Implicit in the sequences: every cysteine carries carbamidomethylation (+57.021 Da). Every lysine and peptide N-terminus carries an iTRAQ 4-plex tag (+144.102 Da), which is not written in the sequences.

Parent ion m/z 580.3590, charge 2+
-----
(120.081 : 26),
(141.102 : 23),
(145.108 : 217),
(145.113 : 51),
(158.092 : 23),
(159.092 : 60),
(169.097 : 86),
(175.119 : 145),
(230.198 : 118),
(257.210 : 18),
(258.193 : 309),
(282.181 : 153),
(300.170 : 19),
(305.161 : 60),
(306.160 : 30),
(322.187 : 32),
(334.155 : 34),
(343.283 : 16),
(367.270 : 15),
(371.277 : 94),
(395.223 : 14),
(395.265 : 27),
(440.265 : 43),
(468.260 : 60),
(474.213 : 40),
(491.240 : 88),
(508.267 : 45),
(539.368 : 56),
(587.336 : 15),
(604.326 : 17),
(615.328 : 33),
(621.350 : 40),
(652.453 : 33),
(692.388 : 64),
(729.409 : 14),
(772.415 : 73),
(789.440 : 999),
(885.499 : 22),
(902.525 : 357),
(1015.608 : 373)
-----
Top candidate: IIPAIWFR
Conf.: 0.99
Intensity explained: 86% | Bonds covered: 7 of 7 | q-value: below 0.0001 | Protein's organism: Mus musculus | Neutral mass: 1158.703 Da | Residues whose order the peaks leave open: none
What each peak is: 120.081 is Imm-F | 141.102 is internal-PA-CO | 145.108 is whole tag | 158.092 is y1-NH3 | 159.092 is Imm-W | 169.097 is internal-PA | 175.119 is y1 | 230.198 is a1 | 258.193 is b1 | 282.181 is internal-IPA | 300.170 is internal-IW | 305.161 is y2-NH3 | 306.160 is internal-WF-CO | 322.187 is y2 | 334.155 is internal-WF | 343.283 is a2 | 371.277 is b2 | 395.223 is y6(2+) | 395.265 is internal-IPAI | 468.260 is internal-PAIW | 491.240 is y3-NH3 | 508.267 is y3 | 539.368 is b4 | 604.326 is y4-NH3 | 615.328 is internal-PAIWF | 621.350 is y4 | 652.453 is b5 | 692.388 is y5 | 772.415 is y6-NH3 | 789.440 is y6 | 885.499 is y7-NH3 | 902.525 is y7

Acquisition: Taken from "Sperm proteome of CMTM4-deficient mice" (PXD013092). The material is from Mus musculus. Experimental condition: material: sperm; itraq mix: Cmtm4 knockout and wild type. The peptides come from proteins digested with trypsin. Measurements were performed with Q Exactive as the instrument.